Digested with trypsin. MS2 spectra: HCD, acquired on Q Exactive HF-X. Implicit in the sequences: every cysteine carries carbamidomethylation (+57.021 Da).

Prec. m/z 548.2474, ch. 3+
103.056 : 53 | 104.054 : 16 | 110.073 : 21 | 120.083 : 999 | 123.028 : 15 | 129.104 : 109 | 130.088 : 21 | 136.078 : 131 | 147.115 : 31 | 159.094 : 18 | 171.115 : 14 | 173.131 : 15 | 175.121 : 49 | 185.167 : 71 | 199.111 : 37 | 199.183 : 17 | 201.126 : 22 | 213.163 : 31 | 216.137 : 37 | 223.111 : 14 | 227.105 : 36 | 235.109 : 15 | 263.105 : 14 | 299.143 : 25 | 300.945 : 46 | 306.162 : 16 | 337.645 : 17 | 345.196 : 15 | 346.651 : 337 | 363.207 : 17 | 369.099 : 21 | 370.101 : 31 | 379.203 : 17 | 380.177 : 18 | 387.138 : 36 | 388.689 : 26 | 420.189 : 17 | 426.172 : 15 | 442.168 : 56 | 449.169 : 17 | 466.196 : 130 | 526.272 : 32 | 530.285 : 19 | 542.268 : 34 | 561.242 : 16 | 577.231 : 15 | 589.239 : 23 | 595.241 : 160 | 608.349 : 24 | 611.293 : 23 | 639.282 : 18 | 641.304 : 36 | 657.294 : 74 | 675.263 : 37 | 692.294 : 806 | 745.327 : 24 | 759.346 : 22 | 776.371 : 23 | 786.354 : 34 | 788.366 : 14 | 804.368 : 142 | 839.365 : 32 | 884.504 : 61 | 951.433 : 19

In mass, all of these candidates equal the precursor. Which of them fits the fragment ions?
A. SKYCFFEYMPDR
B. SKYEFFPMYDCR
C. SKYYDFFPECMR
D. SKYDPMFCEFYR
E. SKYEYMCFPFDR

C fits best. The b and y ion matches total 3 for A, 3 for B, 13 for C, 3 for D and 3 for E.

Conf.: 99%
Fragment ions: 104.054 [Imm-M], 120.083 [Imm-F], 136.078 [Imm-Y], 175.121 [y1], 199.111 [b2-NH3], 216.137 [b2], 227.105 [internal-PE], 235.109 [internal-DF-CO], 263.105 [internal-DF], 306.162 [y2], 337.645 [y5-H2O^2], 346.651 [y5^2], 379.203 [b3], 387.138 [internal-PEC], 420.189 [y6^2], 426.172 [internal-YDF], 442.168 [internal-YYD], 449.169 [y3-NH3], 466.196 [y3], 542.268 [b4], 577.231 [y4-H2O], 589.239 [internal-YYDF], 595.241 [y4], 639.282 [b5-H2O], 657.294 [b5], 675.263 [y5-NH3], 692.294 [y5], 776.371 [a6], 786.354 [b6-H2O], 804.368 [b6], 839.365 [y6], 951.433 [b7]